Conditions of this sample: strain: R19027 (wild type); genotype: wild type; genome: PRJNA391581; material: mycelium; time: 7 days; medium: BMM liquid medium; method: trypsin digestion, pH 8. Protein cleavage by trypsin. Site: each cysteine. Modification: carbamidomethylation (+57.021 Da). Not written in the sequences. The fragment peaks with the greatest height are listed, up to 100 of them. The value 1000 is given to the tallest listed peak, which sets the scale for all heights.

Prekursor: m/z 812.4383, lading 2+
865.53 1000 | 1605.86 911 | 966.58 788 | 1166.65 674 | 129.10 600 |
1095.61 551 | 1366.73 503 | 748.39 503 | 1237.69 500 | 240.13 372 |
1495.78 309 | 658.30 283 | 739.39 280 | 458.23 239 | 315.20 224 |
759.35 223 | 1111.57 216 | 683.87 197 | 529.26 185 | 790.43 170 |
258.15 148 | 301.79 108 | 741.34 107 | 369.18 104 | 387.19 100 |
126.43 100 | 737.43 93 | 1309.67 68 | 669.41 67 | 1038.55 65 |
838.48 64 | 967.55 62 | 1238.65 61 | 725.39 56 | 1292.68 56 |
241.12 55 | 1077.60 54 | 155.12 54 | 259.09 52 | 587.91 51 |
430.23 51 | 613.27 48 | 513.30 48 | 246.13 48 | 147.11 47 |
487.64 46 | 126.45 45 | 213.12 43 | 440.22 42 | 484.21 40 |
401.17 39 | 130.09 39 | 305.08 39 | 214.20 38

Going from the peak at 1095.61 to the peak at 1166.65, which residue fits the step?
The distance between the peaks is 71.04, which fits the residue mass of alanine (A), 71.04.

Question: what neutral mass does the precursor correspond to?
Mass (neutral) 1622.862 Da, computed as (m/z − 1.00728) × 2.

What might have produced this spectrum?
KEEAAETPVRPTPAK
Match probability: 0.99

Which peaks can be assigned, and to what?
129.10 [y1-H2O], 130.09 [y1-NH3], 147.11 [y1], 240.13 [b2-H2O], 241.12 [b2-NH3], 258.15 [b2], 259.09 [internal EE], 315.20 [y3], 369.18 [b3-H2O], 387.19 [b3], 401.17 [internal EEAA], 440.22 [b4-H2O], 458.23 [b4], 513.30 [y5], 529.26 [b5], 658.30 [b6], 669.41 [y6], 683.87 [y13^2], 739.39 [b14^2], 741.34 [b7-H2O], 748.39 [y14^2], 759.35 [b7], 865.53 [y8], 966.58 [y9], 1077.60 [y10-H2O], 1095.61 [y10], 1111.57 [b10], 1166.65 [y11], 1237.69 [y12], 1309.67 [b12], 1366.73 [y13], 1495.78 [y14]

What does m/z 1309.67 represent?
m/z 1309.67 is assigned as b12, that is, the first 12 residues (KEEAAETPVRPT), charge 1+.

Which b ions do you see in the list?
b2, b3, b4, b5, b6, b7, b10, b12 and b14.

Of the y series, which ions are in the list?
y1, y3, y5, y6, y8, y9, y10, y11, y12, y13 and y14.